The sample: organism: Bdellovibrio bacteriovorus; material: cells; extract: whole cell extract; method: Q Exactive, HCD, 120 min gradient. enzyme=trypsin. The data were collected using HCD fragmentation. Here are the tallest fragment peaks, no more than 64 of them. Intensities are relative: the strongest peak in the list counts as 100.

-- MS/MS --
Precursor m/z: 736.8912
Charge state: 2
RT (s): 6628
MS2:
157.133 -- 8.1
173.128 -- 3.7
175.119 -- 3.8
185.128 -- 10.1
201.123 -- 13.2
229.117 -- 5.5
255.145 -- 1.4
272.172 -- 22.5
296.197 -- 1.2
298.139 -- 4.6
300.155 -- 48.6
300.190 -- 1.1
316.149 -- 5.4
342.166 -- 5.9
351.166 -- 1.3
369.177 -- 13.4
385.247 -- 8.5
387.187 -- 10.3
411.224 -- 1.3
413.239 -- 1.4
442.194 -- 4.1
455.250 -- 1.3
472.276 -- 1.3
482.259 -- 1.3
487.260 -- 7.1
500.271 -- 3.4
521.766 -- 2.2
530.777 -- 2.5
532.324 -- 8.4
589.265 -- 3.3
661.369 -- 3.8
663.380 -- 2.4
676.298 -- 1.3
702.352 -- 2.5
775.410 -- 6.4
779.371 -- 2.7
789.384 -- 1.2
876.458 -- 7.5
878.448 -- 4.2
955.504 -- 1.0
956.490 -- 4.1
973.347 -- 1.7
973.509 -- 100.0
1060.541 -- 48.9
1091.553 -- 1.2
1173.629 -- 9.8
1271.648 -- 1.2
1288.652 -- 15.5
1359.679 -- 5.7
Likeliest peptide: IADLSPTNEFIPR (prob. 99%)
Chemical formula: C66H105N17O21; Precursor error: +0.5 ppm; Protein: Glycine dehydrogenase (decarboxylating) (gcvP, Q6MPZ6); Residues whose order the peaks leave open: F10-I11
Ion assignments:
ion	m/z
y1+	175.119
y2+	272.172
y4+	532.324
y5+	661.369
y6+	775.410
y7+	876.458
y8+	973.509
y8++	487.260
y9+	1060.541
y9++	530.777
y10+	1173.629
y11+	1288.652
y12+	1359.679
b2+	185.128
b3+	300.155
b4+	413.239
b5+	500.271
y2-NH3+	255.145
y8-H2O+	955.504
y8-NH3+	956.490
y9-H2O++	521.766
b5-H2O+	482.259
a2+	157.133
a4+	385.247
a5+	472.276
internal-LS-CO	173.128
internal-LS	201.123
internal-DL	229.117
internal-DLS-H2O	298.139
internal-DLS	316.149
internal-ADLS	387.187
internal-PTNE	442.194
internal-PTNEF	589.265